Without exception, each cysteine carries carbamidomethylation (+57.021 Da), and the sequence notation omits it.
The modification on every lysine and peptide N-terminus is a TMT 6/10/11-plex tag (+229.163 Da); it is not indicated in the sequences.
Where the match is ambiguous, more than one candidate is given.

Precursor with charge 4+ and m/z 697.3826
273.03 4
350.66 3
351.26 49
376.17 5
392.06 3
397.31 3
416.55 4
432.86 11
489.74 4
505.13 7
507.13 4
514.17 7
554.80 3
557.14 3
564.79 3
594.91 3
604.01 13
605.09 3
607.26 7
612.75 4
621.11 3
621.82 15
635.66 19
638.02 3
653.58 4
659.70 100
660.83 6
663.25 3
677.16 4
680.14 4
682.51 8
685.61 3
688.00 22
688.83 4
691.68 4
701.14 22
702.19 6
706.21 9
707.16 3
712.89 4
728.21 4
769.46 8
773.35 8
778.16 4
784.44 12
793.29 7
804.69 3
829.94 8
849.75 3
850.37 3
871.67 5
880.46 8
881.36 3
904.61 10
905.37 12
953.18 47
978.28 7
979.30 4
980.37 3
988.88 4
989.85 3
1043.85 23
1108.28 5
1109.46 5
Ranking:
- TYLVSGQPLEEVITYYPPMK (prob. 99%)
Modified residues: only the fixed ones | Molecular formula: C125[13C]8H206N24[15N]2O36S | Monoisotopic mass: 2785.5018 Da | Matched intensity: 60% | Bonds covered: 13 of 19 | From protein: Prostaglandin E synthase 2 (Ptges2, Q8BWM0) | Neutral mass: 2785.501 Da
Peak assignments:
b10++ 659.70
y4++ 351.26
b15-H2O++ 953.18
b16++ 1043.85
y4 701.14
y3 604.01
y13++ 905.37
y5++ 432.86
b4 706.21
b13++ 829.94
b12++ 773.35
b7 978.28
b3 607.26
b5 793.29
y4 13C 702.19
y1 376.17
y2 507.13
b7 13C 979.30
b4 13C 707.16
b6 850.37
y3 13C 605.09

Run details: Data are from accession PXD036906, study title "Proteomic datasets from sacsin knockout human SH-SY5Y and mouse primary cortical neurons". The origin of the sample is Mus musculus. Digested with trypsin. Fragmentation type: CID. Fragment tolerance: 0.5 m/z.